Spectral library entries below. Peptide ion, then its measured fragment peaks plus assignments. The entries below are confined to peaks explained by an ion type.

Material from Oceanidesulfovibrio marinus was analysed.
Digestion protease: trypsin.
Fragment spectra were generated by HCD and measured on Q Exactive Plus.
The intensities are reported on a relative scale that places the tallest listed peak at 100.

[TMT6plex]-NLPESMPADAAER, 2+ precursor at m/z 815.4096
158.092 : 4 = y(1)-NH3
175.119 : 55 = y(1)
230.170 : 50 = tag ion
284.123 : 12 = internal-PAD
287.135 : 7 = y(2)-NH3
316.216 : 7 = a(1)
344.212 : 84 = b(1)
355.160 : 6 = internal-PADA
358.171 : 5 = y(3)-NH3
375.197 : 4 = y(3)
426.196 : 4 = internal-PADAA
429.301 : 46 = a(2)
446.235 : 100 = y(4)
457.296 : 99 = b(2)
683.391 : 11 = b(4)
712.321 : 4 = y(7)-NH3
729.351 : 16 = y(7)
770.423 : 10 = b(5)
806.396 : 7 = precursor-H2O^2
806.897 : 19 = precursor-NH3^2
807.397 : 21 = precursor-NH3^2 iso1
873.466 : 6 = a(6)
883.448 : 5 = b(6)-H2O
901.464 : 26 = b(6)
947.419 : 11 = y(9)
1173.518 : 69 = y(11)
1184.580 : 27 = b(9)
1255.610 : 4 = b(10)
1286.600 : 10 = y(12)
1455.690 : 6 = b(12)
Match confidence: confident, 99%

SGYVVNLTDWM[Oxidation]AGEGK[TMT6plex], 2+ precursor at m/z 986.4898
136.076 : 59 = imm Y
159.092 : 3 = imm W
171.149 : 4 = internal-VV-CO
199.144 : 5 = internal-VV
200.139 : 5 = internal-NL-CO
214.119 : 9 = internal-VN
228.134 : 7 = internal-NL
230.170 : 14 = tag ion
235.144 : 5 = internal-YV-CO
263.139 : 5 = internal-YV
308.124 : 100 = b(3)
313.186 : 6 = internal-VVN
320.160 : 6 = internal-GYV
327.203 : 6 = internal-VNL
376.275 : 24 = y(1)
379.197 : 25 = a(4)
389.181 : 7 = b(4)-H2O
407.192 : 60 = b(4)
433.297 : 50 = y(2)
478.266 : 11 = a(5)
488.252 : 4 = b(5)-H2O
506.260 : 14 = b(5)
562.339 : 11 = y(3)
603.277 : 15 = b(6)-NH3
619.358 : 43 = y(4)
620.303 : 6 = b(6)
690.397 : 48 = y(5)
716.363 : 8 = b(7)-NH3
733.388 : 13 = b(7)
773.435 : 16 = y(6)-CH4SO
837.434 : 21 = y(6)
959.516 : 17 = y(7)-CH4SO
1023.513 : 21 = y(7)
1074.540 : 16 = y(8)-CH4SO
1138.541 : 20 = y(8)
1175.590 : 27 = y(9)-CH4SO
1221.583 : 4 = y(9)-H2O
1239.589 : 29 = y(9)
1288.675 : 8 = y(10)-CH4SO
1352.669 : 8 = y(10)
1402.715 : 12 = y(11)-CH4SO
1466.714 : 12 = y(11)
1501.784 : 5 = y(12)-CH4SO
1565.787 : 4 = y(12)
Match confidence: confident, 99%